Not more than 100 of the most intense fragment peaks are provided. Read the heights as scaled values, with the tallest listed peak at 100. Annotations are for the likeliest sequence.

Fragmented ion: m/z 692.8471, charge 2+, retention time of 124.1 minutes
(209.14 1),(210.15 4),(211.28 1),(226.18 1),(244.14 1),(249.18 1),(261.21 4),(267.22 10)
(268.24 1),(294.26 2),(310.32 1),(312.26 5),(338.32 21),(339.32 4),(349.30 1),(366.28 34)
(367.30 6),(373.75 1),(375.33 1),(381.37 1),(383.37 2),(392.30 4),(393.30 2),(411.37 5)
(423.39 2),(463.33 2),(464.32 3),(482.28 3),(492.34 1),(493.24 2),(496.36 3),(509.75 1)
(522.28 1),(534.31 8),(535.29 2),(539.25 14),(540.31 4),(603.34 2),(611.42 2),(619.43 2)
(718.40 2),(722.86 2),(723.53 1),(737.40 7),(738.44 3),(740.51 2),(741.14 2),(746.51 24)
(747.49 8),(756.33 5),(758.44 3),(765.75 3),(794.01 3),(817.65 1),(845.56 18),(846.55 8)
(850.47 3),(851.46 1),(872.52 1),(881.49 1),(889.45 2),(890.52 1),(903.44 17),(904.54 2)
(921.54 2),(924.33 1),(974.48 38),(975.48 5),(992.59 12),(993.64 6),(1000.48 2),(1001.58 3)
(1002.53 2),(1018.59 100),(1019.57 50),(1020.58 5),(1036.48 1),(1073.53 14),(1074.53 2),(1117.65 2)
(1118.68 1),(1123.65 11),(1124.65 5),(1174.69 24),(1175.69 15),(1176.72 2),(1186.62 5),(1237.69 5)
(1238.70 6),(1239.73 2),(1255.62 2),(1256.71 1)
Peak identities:
496.36,y4
756.33,y6
903.44,y7
974.48,y8
1073.53,y9
1186.62,y10
312.26,b3
411.37,b4
482.28,b5
758.44,b7
1123.65,b10
1238.70,b11
464.32,b5-H2O
611.42,b6-H2O
1018.59,b9-H2O
904.54,y7 isotope
975.48,y8 isotope
1019.57,b9-H2O isotope
1074.53,y9 isotope
1124.65,b10 isotope
1239.73,b11 isotope
Best candidate: TPLVAFEMFSDK (prob. 0.99)
Molecular formula: C64H97N13O19S; Monoisotopic mass: 1383.6744 Da; Precursor mass error: +3.8 ppm; Source protein: FAD-binding oxidoreductase (B9G79_04805, A0A1Z3N646); Protein's organism: Bdellovibrio bacteriovorus; Observed mass: 1383.680 Da; Residues whose order the peaks leave open: T1-P2, F9-S10

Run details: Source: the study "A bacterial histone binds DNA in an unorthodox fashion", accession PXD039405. Recorded for this sample: organism: Bdellovibrio bacteriovorus; material: cells; extract: sucrose gradient top fraction (soluble cytosolic proteins); method: LTQ Orbitrap Velos, CID, 120 min stepped gradient. Enzymatic digestion was performed using trypsin. Which fragmentation method? CID. MS2 resolution: low (0.5 m/z tolerance).